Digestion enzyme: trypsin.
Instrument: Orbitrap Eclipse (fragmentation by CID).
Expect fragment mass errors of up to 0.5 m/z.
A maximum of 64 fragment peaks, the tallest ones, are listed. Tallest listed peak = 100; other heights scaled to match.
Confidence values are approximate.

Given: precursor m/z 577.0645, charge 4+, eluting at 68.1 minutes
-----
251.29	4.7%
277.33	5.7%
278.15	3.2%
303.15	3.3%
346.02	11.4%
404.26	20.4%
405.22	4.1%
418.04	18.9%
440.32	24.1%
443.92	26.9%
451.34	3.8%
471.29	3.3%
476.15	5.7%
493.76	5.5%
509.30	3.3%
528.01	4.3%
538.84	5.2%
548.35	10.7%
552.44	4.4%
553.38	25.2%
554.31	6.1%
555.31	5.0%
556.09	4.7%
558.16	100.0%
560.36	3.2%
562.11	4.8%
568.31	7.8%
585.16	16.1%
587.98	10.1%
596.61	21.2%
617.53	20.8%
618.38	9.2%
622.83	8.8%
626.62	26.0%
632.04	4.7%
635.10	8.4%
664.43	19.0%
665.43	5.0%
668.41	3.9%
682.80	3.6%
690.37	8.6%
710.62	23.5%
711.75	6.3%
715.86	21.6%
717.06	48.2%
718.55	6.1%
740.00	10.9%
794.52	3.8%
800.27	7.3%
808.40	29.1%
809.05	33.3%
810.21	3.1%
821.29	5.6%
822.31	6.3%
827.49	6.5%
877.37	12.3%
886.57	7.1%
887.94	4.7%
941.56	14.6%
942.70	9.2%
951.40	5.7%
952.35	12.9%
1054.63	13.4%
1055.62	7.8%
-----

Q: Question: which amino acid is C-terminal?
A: Arginine, written R.

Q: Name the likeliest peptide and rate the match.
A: {"[+304.2071]-VPYYNIHPMPVHLHQR": "99%"}

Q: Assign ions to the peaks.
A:
277.33  y4^2
303.15  y2
346.02  y5^2
404.26  b1
405.22  b1 isotope
418.04  y10^3
440.32  y3
443.92  y7^2
509.30  y8^2
548.35  y13^3
553.38  y4
554.31  y4 isotope
558.16  y9^2
585.16  b12^3
596.61  b7^2
622.83  b13^3
626.62  y10^2
664.43  b3
665.43  b3 isotope
690.37  y5
710.62  b9^2
740.00  y12^2
808.40  b11^2
827.49  b4
877.37  b12^2
886.57  y7
941.56  b5
942.70  b5 isotope
1054.63  b6
1055.62  b6 isotope

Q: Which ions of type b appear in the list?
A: b1, b3, b4, b5, b6, b7, b9, b11, b12 and b13.